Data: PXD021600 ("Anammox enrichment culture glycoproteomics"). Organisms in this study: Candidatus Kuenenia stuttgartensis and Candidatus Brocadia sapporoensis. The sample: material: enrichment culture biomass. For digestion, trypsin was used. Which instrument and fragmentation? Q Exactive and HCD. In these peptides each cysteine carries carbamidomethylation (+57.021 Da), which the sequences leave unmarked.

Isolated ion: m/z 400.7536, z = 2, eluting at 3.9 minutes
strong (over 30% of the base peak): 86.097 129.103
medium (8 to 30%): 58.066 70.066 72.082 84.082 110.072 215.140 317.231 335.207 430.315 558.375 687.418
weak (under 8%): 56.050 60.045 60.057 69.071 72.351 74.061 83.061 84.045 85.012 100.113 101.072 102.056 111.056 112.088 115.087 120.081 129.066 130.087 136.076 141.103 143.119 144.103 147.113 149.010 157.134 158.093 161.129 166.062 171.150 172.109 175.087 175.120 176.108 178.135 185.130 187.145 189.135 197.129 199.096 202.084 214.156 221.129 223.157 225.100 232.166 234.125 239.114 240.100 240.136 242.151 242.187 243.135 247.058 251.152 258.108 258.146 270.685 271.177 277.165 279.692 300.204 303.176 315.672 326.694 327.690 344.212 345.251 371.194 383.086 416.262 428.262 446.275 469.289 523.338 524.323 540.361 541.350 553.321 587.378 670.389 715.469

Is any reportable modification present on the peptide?
No, nothing to report.

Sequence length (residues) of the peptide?
Peptide length = 8 residues.

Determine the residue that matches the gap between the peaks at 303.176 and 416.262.
It works out to 113.086, which fits leucine or isoleucine (L/I) (residue mass 113.084).

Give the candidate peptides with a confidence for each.
- LTVALAGR | 95%

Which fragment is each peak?
m/z 175.120: y1
m/z 303.176: y3
m/z 416.262: y4
m/z 687.418: y7
m/z 344.212: y7^2
m/z 215.140: b2
m/z 158.093: y1-17
m/z 670.389: y7-17
m/z 335.207: y7-18^2
m/z 197.129: b2-18
m/z 187.145: a2
m/z 242.151: internal LAG
m/z 72.082: immonium V
m/z 74.061: immonium T
m/z 86.097: immonium L/I
m/z 112.088: immonium R-17

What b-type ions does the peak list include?
b2.

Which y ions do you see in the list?
y1, y3, y4 and y7.

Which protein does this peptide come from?
ATP-dependent zinc metalloprotease FtsH (FtsH, Q1Q1P0, Kuenenia stuttgartiensis), residues 509 to 516.

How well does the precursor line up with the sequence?
m/z calculated: 400.7531. Resulting error: +1.3 ppm.